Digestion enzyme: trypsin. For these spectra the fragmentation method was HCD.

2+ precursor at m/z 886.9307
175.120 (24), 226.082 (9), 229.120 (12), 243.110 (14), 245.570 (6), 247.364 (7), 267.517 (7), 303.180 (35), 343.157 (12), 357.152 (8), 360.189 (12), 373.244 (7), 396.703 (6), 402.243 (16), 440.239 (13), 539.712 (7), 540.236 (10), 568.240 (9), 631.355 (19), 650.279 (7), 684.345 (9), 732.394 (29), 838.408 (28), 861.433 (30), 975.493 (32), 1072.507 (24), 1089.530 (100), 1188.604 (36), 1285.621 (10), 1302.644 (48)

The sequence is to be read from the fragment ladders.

Converting the precursor at m/z 886.9307 (2+) to neutral mass gives 1771.847 Da.

y series, C-terminal residue first, counted from water plus a proton (19.018):
y1 175.120: +156.102 = R
y3 402.243: +227.123 = a gap consistent with A + R, or L/I + N, or Q + V
y5 631.355: +229.112 = a gap consistent with Q + T
y6 732.394: +101.039 = T
y7 861.433: +129.039 = E
y8 975.493: +114.060 = N
y9 1089.530: +114.037 = N
y10 1188.604: +99.074 = V
y11 1302.644: +114.040 = N
Interval from the last y ion to the full peptide (MH+): 470.21 = a gap that this step does not resolve

b series, read from the N-terminus, beginning at a proton (1.007):
b2 229.120: +228.113 = a gap consistent with D + L/I, or E + V, or M + P
b3 343.157: +114.037 = N
b(n) 684.345: +341.188 = a gap that this step does not resolve

Between the cleavages of b 343.157 and y 1302.644, by the precursor mass: 128.06 = Q

Sequence with mass gaps: [228.113 Da]NQNVNNET[229.112 Da][227.123 Da]R.

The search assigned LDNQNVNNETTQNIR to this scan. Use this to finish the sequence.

Gap 228.113 -> LD (228.111)
Gap 229.112 -> TQ (229.106)
Gap 227.123 -> NI (227.127)
Its calculated mass is 1771.845 Da, and the precursor gives 1771.847.

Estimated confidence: 0.99
What each peak is:
  175.120 y1
  402.243 y3
  631.355 y5
  732.394 y6
  861.433 y7
  975.493 y8
  1089.530 y9
  1188.604 y10
  1302.644 y11
  229.120 b2
  343.157 b3
  684.345 b6
  1072.507 y9-NH3
  1285.621 y11-NH3
  568.240 b5-NH3
  243.110 internal NQ
  357.152 internal NQN